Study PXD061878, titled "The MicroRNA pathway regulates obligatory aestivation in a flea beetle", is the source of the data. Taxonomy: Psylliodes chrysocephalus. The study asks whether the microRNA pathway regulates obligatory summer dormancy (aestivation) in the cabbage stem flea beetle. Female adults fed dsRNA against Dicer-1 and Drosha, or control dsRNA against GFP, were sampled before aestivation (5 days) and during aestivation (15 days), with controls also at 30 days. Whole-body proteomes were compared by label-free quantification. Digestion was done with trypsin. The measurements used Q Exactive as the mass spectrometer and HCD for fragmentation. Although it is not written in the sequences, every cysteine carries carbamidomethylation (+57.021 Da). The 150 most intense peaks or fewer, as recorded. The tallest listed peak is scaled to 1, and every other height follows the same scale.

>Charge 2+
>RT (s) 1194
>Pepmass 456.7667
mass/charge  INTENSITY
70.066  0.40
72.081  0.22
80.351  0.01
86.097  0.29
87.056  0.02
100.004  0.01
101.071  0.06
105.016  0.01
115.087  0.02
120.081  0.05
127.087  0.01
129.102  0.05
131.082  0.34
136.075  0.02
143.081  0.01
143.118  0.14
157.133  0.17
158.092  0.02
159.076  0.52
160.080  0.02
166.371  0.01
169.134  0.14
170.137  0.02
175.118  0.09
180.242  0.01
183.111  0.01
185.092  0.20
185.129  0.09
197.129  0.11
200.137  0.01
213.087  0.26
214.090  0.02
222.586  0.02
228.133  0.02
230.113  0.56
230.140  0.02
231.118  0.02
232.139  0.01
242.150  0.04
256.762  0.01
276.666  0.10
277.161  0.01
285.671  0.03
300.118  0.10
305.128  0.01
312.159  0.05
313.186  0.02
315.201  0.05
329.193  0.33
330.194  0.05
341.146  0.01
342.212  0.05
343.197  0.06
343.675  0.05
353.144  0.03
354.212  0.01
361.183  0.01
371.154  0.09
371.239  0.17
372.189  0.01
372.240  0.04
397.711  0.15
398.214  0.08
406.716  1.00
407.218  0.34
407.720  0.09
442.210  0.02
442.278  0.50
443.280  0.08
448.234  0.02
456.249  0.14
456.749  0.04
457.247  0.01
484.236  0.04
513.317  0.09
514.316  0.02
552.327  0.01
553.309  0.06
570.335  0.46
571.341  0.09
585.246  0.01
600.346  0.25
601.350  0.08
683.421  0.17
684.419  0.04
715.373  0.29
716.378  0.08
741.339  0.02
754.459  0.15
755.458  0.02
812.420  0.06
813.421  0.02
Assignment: SAALQAPVR
Conf.: almost certain
Modified residues: none; Calculated monoisotopic mass: 911.5189 Da; Mass error: -0.0 ppm; Matched intensity: 50%; Bonds covered: 6 of 8; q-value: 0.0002; Taxon: Psylliodes chrysocephalus; Observed mass: 911.519 Da; Residues the ladder does not order: S1-A2, P7-V8
Ion assignments:
70.066  imm P
72.081  imm V
86.097  imm L/I
101.071  imm Q
115.087  int AA-CO
131.082  a2+
143.081  int AA
157.133  int AL-CO
158.092  y1-NH3+
159.076  b2+
160.080  b2+ isotope
175.118  y1+
185.129  int AL
230.113  b3+
231.118  b3+ isotope
242.150  int LQ
277.161  y5-NH3++
285.671  y5++
313.186  int ALQ
315.201  a4+
342.212  y6++
343.197  b4+
354.212  y3-NH3+
371.239  y3+
372.240  y3+ isotope
442.278  y4+
443.280  y4+ isotope
553.309  y5-NH3+
570.335  y5+
571.341  y5+ isotope
683.421  y6+
684.419  y6+ isotope
754.459  y7+
755.458  y7+ isotope
Probable co-eluting peptide: VPDSAIPGR/2 at m/z 456.25, with b2+ 197.129, y2+ 232.139, y3+ 329.193, y5+ 513.317, y6+ 600.346, y7+ 715.373